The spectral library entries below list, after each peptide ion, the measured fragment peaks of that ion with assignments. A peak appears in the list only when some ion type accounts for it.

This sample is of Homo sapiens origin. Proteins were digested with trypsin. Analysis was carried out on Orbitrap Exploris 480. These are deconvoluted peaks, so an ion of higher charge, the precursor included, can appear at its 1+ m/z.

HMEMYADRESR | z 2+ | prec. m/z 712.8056
'110.0714': 12 [Imm-H]
'175.1190': 4 [y1]
'241.1115': 2 [a2]
'262.1512': 8 [y2]
'269.1063': 8 [b2]
'380.1389': 3 [b3-18]
'391.1954': 1 [y3]
'398.1488': 2 [b3]
'529.1893': 1 [b4]
'530.2677': 1 [y4-17]
'547.2939': 5 [y4]
'644.2770': 2 [y10^2]
'716.3378': 1 [y6-17]
'878.3192': 3 [b7]
'1010.4385': 2 [y8-17]
'1027.4648': 4 [y8]
'1135.4646': 1 [a9]
'1139.4825': 5 [y9-17]
'1156.5052': 3 [y9]
'1163.4652': 4 [b9]
'1250.4965': 1 [b10]
'1270.5219': 8 [y10-17]
'1424.6038': 100 [precursor]
Estimated confidence: 0.99